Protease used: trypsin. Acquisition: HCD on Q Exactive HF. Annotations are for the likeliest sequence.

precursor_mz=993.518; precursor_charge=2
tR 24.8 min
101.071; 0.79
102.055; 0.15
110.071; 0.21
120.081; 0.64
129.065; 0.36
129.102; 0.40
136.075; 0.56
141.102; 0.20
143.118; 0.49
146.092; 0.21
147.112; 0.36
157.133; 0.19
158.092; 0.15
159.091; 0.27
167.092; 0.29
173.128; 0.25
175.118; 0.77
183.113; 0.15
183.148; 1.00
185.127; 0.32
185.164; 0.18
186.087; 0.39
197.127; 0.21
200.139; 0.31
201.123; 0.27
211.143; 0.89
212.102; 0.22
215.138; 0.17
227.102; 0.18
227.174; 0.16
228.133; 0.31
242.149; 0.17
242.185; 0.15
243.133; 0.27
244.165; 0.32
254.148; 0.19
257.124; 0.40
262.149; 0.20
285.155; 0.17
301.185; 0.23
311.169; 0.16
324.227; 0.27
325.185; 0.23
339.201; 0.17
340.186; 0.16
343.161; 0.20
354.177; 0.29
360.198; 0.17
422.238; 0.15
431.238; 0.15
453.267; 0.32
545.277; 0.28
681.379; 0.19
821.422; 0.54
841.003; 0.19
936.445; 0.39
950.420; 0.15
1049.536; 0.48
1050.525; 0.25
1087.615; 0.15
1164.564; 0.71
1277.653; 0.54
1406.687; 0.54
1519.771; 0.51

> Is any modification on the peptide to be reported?
No, nothing to report.

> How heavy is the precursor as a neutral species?
It is 1985.021 Da, since (m/z − 1.00728) × 2 gives that value.

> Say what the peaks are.
a2 (101.071), y1 (175.118), y10 (1164.564), Imm-Y (136.075), y11 (1277.653), y12 (1406.687), y7 (821.422), y13 (1519.771), y9 (1049.536), b3 (257.124), y8 (936.445), b2 (129.065), internal-PILE (453.267), b4 (354.177), y5 (545.277), internal-PIL (324.227), internal-PILELD (681.379), internal-QPI (339.201), y3 (360.198), y1-NH3 (158.092), y4 (431.238), Imm-E (102.055)

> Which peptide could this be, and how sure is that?
AGQPILELDLDYLNANAR [99%]